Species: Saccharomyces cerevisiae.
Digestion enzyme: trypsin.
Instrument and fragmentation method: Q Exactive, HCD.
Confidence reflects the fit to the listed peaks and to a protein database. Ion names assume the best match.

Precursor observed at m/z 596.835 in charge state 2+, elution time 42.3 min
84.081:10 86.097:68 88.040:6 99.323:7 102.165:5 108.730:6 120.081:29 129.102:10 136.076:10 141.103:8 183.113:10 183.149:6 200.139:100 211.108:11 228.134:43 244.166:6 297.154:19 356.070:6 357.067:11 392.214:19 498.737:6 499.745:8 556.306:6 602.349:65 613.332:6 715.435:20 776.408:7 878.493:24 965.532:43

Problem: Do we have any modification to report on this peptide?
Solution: The answer is no.

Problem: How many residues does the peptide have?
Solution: 11 residues.

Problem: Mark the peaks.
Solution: 392.21 y4, 602.35 y6 +PI, 715.44 y7 +L, 878.49 y8 +Y, 965.53 y9 +S, 228.13 b2 +NL, 129.10 y1-H2O, 211.11 b2-NH3, 297.15 b3-H2O, 200.14 a2, 84.08 K-NH3 immonium, 86.10 L/I immonium, 136.08 Y immonium

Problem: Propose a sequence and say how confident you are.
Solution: NLSYLPITGSK (confidence 99%)

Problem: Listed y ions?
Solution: y4, y6, y7, y8 and y9.